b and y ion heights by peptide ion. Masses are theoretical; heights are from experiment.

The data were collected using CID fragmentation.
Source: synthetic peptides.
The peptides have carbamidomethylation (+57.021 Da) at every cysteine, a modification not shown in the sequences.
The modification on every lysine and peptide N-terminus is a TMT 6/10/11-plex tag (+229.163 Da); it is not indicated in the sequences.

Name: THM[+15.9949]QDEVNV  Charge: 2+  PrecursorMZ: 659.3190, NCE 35
600.779|1.00[b8++] 543.758|0.40[b7++] 494.214|0.26[y8++]
615.312|0.12[b3] 1086.509|0.10[b7] 429.702|0.06[b5++]
987.440|0.05[b6] 468.277|0.03[b2] 858.398|0.03[b5]
232.129|0.02[y2] 331.198|0.02[y3] 575.267|0.02[y5]
743.371|0.02[b4] 850.361|0.02[y7] 460.240|0.01[y4]

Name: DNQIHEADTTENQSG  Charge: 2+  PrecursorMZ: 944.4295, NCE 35
863.398|1.00[b13++] 799.368|0.43[b12++] 700.383|0.40[b4]
837.442|0.37[b5] 1152.548|0.36[b8] 966.484|0.33[b6]
906.914|0.27[b14++] 1037.521|0.24[b7] 1188.476|0.22[y11]
742.347|0.18[b11++] 587.299|0.14[b3] 1483.686|0.14[b11]
1253.596|0.10[b9] 576.778|0.08[b8++] 627.302|0.08[b9++]
922.375|0.08[y9] 736.311|0.07[y7] 345.197|0.06[b1]
1543.662|0.06[y14] 1051.417|0.05[y10] 405.173|0.04[y4]
519.264|0.04[b7++] 635.263|0.04[y6] 851.338|0.04[y8]
1354.644|0.04[b10] 1597.729|0.03[b12] 459.240|0.02[b2]
677.825|0.02[b10++] 772.335|0.02[y14++] 1301.560|0.02[y12]
534.215|0.01[y5]

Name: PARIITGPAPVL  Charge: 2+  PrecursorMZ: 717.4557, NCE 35
651.908|1.00[b11++] 1106.688|0.46[b9] 553.334|0.32[y6]
602.374|0.28[b10++] 1107.688|0.19[y11] 328.223|0.14[y3]
554.361|0.12[b3] 780.529|0.09[b5] 881.577|0.09[b6]
938.598|0.08[b7] 518.329|0.07[b8++] 654.382|0.05[y7]
469.803|0.04[b7++] 667.445|0.04[b4] 496.313|0.03[y5]
1036.651|0.02[y10] 399.260|0.01[y4] 1035.651|0.01[b8]

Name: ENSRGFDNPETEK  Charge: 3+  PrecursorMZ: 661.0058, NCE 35
518.256|1.00[b7++] 946.504|0.37[y6] 575.278|0.20[b8++]
832.461|0.18[y5] 606.366|0.17[y3] 688.326|0.11[b10++]
376.276|0.08[y1] 811.902|0.08[y12++] 803.371|0.07[b12++]
505.318|0.06[y2] 1035.506|0.06[b7] 359.213|0.04[b1]
735.409|0.04[y4] 358.698|0.03[b4++] 416.734|0.03[y5++]
460.743|0.03[b6++] 473.256|0.02[b2] 560.288|0.02[b3]
623.804|0.02[b9++] 754.881|0.02[y11++] 1149.549|0.02[b8]
387.209|0.01[b5++] 716.389|0.01[b4] 738.849|0.01[b11++]
1265.621|0.01[y9]